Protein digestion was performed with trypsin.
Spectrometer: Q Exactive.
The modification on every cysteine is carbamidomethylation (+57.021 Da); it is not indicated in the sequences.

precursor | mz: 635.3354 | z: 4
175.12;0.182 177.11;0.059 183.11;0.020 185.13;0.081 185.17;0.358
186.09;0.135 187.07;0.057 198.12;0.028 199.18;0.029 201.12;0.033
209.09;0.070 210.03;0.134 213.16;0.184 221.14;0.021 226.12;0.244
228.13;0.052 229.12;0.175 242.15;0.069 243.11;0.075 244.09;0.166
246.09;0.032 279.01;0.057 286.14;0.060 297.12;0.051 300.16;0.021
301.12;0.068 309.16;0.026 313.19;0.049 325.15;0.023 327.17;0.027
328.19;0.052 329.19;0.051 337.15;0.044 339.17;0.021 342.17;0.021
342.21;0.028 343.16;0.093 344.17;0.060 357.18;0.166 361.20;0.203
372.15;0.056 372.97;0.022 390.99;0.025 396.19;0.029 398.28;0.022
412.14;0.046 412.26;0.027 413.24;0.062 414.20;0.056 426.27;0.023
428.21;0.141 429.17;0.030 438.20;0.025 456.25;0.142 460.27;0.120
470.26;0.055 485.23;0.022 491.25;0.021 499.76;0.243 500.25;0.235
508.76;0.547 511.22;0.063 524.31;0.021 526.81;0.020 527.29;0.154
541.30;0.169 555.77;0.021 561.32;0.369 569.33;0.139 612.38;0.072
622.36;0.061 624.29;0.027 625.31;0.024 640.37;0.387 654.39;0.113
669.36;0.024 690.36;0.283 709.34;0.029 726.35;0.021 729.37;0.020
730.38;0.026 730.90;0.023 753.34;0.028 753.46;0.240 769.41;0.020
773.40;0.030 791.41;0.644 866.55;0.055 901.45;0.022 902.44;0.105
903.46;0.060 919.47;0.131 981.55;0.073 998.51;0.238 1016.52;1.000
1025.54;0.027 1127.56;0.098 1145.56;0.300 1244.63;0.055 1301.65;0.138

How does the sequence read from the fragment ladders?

Neutral mass 2537.312 Da (precursor m/z 635.3354, 4+).

y ions read from the C-terminal end; the starting point is water plus a proton (19.018):
y1 175.12: +156.10 = R
y2 361.20: +186.08 = W
y3 460.27: +99.07 = V
y4 561.32: +101.05 = T
y5 690.36: +129.04 = E
y6 791.41: +101.05 = T
y7 919.47: +128.06 = Q
y8 1016.52: +97.05 = P
y9 1145.56: +129.04 = E
y10 1244.63: +99.07 = V
y11 1301.65: +57.02 = G
From the last y ion to the intact peptide (MH+): 1236.67 = an open gap

The b ions, taken from the N-terminus, build up from a proton (1.007):
b2 213.16: +212.15 = perhaps L/I + V (order unknown)
b3 328.19: +115.03 = D
b 456.25: +128.06 = perhaps Q, or A + G (order unknown)
b 569.33: +113.08 = L/I
b 640.37: +71.04 = A
b 753.46: +113.09 = L/I

Given the precursor mass, the b ion at 753.46 and the y ion at 1301.65 break bonds that are 484.22 apart: an open gap

Sequence with mass gaps: {212.15}D{128.06}LAL{484.22}GVEPQTETVWR. L stands for leucine or isoleucine, which have the same mass.

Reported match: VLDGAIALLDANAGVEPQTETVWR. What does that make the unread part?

212.15 Da is VL, whose residues add up to 212.152.
128.06 Da is GA, whose residues add up to 128.059.
484.22 Da is LDANA, whose residues add up to 484.228.
Calculated mass 2537.313 Da; observed 2537.312 Da.

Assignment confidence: confident, 99%
Ions assigned:
175.12,y(1)
183.11,TV-H2O internal
185.13,AI internal
185.17,a(2)
186.09,AN internal
187.07,DA internal
198.12,PQ-CO internal
201.12,TV internal
213.16,b(2)
226.12,PQ internal
228.13,AGV internal
229.12,LD internal
242.15,GAI internal
243.11,NAG internal
244.09,DGA internal
286.14,LDG internal
300.16,LDA internal
301.12,DAN internal
309.16,PQT-H2O internal
313.19,GAIA internal
327.17,PQT internal
328.19,b(3)
344.17,y(2)-NH3
357.18,LDGA internal
361.20,y(2)
372.15,DANA internal
413.24,ALLD internal
414.20,LDAN internal
456.25,b(5)
460.27,y(3)
499.76,y(8)-H2O++
500.25,y(8)-NH3++
508.76,y(8)++
561.32,y(4)
569.33,b(6)
612.38,a(7)
622.36,b(7)-H2O
640.37,b(7)
690.36,y(5)
753.46,b(8)
773.40,y(6)-H2O
791.41,y(6)
901.45,y(7)-H2O
902.44,y(7)-NH3
919.47,y(7)
998.51,y(8)-H2O
1016.52,y(8)
1127.56,y(9)-H2O
1145.56,y(9)
1244.63,y(10)
1301.65,y(11)